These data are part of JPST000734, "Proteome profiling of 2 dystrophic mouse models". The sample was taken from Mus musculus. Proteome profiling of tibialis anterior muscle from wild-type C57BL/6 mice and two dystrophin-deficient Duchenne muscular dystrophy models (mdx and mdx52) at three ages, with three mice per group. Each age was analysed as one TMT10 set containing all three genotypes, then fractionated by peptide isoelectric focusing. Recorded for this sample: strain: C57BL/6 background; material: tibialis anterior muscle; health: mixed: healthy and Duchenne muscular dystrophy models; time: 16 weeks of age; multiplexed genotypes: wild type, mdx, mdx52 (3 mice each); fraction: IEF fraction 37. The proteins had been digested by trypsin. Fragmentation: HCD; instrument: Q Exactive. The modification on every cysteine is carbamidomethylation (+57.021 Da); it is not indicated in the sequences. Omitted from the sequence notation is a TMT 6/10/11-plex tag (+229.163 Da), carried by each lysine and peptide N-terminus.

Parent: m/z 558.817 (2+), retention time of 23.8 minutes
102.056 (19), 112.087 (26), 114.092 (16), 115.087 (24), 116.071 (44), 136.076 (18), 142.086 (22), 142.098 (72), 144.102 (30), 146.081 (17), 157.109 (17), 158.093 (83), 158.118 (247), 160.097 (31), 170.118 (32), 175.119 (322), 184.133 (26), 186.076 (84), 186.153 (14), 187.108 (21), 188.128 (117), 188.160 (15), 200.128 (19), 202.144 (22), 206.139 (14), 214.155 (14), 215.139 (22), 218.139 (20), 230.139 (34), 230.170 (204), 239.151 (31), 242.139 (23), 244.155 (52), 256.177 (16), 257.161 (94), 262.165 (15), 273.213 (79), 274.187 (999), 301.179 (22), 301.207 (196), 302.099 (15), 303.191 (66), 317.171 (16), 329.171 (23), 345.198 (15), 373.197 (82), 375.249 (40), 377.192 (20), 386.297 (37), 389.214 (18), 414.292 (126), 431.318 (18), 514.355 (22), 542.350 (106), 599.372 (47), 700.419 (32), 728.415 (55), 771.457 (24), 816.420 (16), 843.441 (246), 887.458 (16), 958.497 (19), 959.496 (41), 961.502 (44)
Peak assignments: y1 +R 175.119, y2 +V 274.187, y3 +D 389.214, y7 816.420, b1 +A 301.207, b2 +L 414.292, b3 +Q 542.350, b4 +G 599.372, b5 +E 728.415, b6 +D 843.441, y1-H2O 157.109, y1-NH3 158.093, y2-H2O 256.177, y2-NH3 257.161, a1 273.213, a2 386.297, a3 514.355, a5 700.419, internal GED 302.099, E immonium 102.056, R-NH3 immonium 112.087, cleaved tag 230.170
Top hit: ALQGEDVR
Certainty: secure
Modified residues: only the fixed ones
Matched intensity: 64%
Backbone bonds with an ion: 7 of 7
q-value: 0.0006
Protein match: cGMP-dependent protein kinase 1 (Prkg1, P0C605)
Residues the ladder does not order: none